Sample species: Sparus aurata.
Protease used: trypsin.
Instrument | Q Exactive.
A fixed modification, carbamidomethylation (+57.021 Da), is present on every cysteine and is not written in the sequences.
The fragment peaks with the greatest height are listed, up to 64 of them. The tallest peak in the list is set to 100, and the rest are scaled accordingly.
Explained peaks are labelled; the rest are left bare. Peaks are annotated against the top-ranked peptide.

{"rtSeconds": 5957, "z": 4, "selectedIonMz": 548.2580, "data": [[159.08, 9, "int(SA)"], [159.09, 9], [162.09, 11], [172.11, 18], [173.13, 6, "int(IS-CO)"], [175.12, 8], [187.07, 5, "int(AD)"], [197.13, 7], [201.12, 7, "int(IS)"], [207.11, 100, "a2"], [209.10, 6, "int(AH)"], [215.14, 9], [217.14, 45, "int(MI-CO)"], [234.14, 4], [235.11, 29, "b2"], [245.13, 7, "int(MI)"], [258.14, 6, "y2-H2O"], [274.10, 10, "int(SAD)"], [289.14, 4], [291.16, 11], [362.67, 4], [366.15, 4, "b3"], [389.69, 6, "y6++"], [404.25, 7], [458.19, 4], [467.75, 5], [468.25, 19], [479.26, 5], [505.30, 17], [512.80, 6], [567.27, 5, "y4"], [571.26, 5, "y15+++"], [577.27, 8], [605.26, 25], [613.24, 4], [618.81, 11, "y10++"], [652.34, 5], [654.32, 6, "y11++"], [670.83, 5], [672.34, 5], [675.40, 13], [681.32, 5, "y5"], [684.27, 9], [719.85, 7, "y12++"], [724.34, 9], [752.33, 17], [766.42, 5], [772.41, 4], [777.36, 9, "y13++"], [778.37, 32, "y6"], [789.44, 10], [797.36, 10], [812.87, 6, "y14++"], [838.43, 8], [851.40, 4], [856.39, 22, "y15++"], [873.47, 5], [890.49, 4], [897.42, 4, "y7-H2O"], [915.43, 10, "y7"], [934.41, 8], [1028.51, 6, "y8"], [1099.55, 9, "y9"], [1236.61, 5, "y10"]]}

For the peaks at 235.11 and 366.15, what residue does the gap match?
Between the peaks lies a gap of 131.04, matching methionine (M), for which the residue mass is 131.04.

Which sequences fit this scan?
SFMISADMAHAIHPNYQEK, probability 99%
Further peaks fit a co-eluting peptide: DREGFFTNGLTLGSK, charge 3, m/z 547.95; its peaks: 234.14 y2 | 291.16 y3 | 404.25 y4 | 458.19 b4 | 505.30 y5 | 605.26 b5 | 675.40 y7 | 752.33 b6 | 789.44 y8 | 890.49 y9